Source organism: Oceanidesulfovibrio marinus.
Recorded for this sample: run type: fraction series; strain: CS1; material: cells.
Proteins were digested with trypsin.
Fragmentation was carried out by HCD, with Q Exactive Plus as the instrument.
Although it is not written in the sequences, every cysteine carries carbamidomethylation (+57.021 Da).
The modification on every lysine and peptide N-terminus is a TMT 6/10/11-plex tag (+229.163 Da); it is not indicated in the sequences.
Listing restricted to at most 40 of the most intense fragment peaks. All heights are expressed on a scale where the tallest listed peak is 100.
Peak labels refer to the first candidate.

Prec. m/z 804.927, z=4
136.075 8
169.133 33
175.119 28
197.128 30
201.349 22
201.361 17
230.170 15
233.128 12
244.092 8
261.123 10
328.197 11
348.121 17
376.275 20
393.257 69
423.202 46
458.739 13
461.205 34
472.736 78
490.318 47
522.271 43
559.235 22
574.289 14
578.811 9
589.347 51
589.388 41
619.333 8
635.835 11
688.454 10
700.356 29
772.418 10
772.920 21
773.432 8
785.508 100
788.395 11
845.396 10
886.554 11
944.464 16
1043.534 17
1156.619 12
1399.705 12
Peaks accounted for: 376.275 (y1), 490.318 (y2), 589.388 (y3), 688.454 (y4), 785.508 (y5), 393.257 (y5(2+)), 886.554 (y6), 845.396 (b5), 423.202 (b5(2+)), 944.464 (b6), 472.736 (b6(2+)), 1043.534 (b7), 522.271 (b7(2+)), 1156.619 (b8), 578.811 (b8(2+)), 635.835 (b9(2+)), 1399.705 (b10), 700.356 (b10(2+)), 169.133 (internal PV-CO), 197.128 (internal PV), 233.128 (internal PY-CO), 244.092 (internal NE), 261.123 (internal PY), 559.235 (internal PSSATD), 136.075 (immonium Y), 230.170 (intact tag)
Rank 1: EHGYEVVLNEPYPSSATDLTPVVNK
Match confidence: 99%
Formula: C139[13C]8H228N32[15N]2O46; Theoretical neutral mass: 3215.6756 Da; Matched intensity: 73%; Bond coverage: 12 of 24; Measured neutral mass: 3215.679 Da; Order taken from the database: E1-E5, P11-L19